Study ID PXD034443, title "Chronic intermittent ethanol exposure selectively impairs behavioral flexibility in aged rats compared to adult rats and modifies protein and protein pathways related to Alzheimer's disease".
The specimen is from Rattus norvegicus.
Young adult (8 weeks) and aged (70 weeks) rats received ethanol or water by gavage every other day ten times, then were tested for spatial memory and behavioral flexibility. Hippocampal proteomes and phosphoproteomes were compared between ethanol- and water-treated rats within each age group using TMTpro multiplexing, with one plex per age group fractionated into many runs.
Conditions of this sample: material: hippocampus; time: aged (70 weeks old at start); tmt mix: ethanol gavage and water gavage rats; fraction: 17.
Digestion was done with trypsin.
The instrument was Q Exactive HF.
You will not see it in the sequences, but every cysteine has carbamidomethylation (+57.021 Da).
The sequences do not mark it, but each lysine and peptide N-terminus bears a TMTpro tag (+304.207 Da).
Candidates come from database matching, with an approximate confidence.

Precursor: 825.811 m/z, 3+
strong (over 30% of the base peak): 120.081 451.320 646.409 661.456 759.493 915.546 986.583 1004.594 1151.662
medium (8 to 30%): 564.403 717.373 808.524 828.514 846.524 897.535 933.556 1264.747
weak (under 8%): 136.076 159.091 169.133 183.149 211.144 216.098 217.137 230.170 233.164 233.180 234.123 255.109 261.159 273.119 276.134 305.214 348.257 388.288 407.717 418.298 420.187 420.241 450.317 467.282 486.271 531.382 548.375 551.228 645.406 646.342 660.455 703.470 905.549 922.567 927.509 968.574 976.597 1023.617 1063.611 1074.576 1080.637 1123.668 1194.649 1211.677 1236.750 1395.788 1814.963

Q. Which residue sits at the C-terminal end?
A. K, lysine.

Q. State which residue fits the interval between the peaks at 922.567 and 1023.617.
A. The residue matching the gap of 101.050 is threonine (T), residue mass 101.048.

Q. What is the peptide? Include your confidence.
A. ILDLSSAFLMGTNFPIK [almost certain]

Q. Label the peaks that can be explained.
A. 661.456 y3, 986.583 b7-H2O, 1004.594 b7, 1151.662 b8, 451.320 y1, 120.081 Imm-F, 915.546 b6-H2O, 646.409 b3, 759.493 b4, 808.524 y4, 1264.747 b9, 846.524 b5, 564.403 y2, 828.514 b5-H2O, 933.556 b6, 418.298 b1, 1080.637 y7, 922.567 y5, 531.382 b2, 183.149 internal PI-CO, 305.214 whole tag, 1123.668 a8, 1395.788 b10, 1211.677 y8, 1194.649 y8-NH3, 1063.611 y7-NH3, 216.098 internal TN, 1023.617 y6, 211.144 internal PI, 976.597 a7, 1814.963 b14, 255.109 internal GTN-H2O, 420.187 internal GTNF, 1236.750 a9, 905.549 y5-NH3, 261.159 internal FL, 273.119 internal GTN, 233.164 internal FL-CO

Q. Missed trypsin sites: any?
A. The peptide contains none.

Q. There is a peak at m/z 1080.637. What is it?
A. At m/z 1080.637: y7, corresponding to the last 7 residues (GTNFPIK), charge 1+.